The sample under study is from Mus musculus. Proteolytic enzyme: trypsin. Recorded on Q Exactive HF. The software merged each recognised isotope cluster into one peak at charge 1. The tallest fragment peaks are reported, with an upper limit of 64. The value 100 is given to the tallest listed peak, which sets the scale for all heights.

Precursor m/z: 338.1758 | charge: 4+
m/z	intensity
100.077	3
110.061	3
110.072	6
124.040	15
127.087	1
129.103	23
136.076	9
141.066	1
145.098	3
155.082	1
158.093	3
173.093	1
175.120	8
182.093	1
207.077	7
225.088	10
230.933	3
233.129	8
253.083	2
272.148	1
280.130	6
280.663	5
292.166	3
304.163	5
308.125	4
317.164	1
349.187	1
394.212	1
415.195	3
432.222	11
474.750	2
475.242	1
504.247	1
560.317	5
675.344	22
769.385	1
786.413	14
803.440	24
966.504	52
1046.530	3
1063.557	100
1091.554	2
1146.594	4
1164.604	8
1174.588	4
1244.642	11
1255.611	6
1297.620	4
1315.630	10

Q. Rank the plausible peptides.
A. NATPYKDKQER
Est. probability: 99%
Lower-ranked matches: nothing close

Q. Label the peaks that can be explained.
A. [(1063.56, "y8"), (966.50, "y7"), (803.44, "y6"), (675.34, "b6"), (786.41, "y6-NH3"), (432.22, "y3"), (136.08, "imm Y"), (175.12, "y1"), (1164.60, "y9"), (304.16, "y2"), (560.32, "y4"), (280.66, "y4^2+"), (1146.59, "y9-H2O"), (158.09, "a2"), (145.10, "internal-AT-CO"), (292.17, "internal-YK"), (415.20, "y3-NH3"), (1046.53, "b9"), (474.75, "y7-H2O^2+"), (173.09, "internal-AT"), (475.24, "y7-NH3^2+"), (272.15, "y4-NH3^2+"), (504.25, "internal-PYKD"), (155.08, "internal-AT-H2O")]

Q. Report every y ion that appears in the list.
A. y1, y2, y3, y4, y6, y7, y8 and y9.